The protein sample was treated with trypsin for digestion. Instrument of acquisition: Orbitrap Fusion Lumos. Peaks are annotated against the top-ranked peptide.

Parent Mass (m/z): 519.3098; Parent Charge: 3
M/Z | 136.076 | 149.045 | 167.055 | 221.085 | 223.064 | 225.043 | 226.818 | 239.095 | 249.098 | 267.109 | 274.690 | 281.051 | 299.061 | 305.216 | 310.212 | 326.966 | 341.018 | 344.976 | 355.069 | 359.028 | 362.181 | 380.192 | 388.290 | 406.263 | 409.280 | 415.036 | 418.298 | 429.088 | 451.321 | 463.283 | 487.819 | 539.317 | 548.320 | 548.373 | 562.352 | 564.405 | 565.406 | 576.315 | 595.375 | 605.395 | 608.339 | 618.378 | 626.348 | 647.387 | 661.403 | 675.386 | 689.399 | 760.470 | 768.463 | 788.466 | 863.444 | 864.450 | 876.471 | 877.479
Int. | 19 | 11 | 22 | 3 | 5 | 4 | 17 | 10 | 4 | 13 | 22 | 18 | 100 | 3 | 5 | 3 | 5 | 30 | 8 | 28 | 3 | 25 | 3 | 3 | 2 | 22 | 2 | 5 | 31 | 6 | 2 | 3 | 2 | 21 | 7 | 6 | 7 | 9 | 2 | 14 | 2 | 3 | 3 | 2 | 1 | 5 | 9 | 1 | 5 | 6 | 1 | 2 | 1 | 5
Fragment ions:
  451.321 y1+ +K(tmtpro)
  548.373 y2+ +P
  274.690 y2++
  605.395 y3+ +G
  768.463 y4+ +Y
  267.109 b2+ +EH
  380.192 b3+ +I
  576.315 b5+ +PV
  689.399 b6+ +L
  788.466 b7+ +V
  249.098 b2-H2O+
  362.181 b3-H2O+
  548.320 a5+
  661.403 a6+
  760.470 a7+
  310.212 internal IPV
  409.280 internal PVLV
  136.076 Imm-Y
  305.216 tag ion
Best candidate: EHIPVLVYGPK(tmtpro)
Conf.: confident
PTMs: a TMTpro tag on K11
Calculated monoisotopic mass: 1554.9095 Da
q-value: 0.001
Neutral mass: 1554.908 Da
Order taken from the database: E1-H2, P4-V5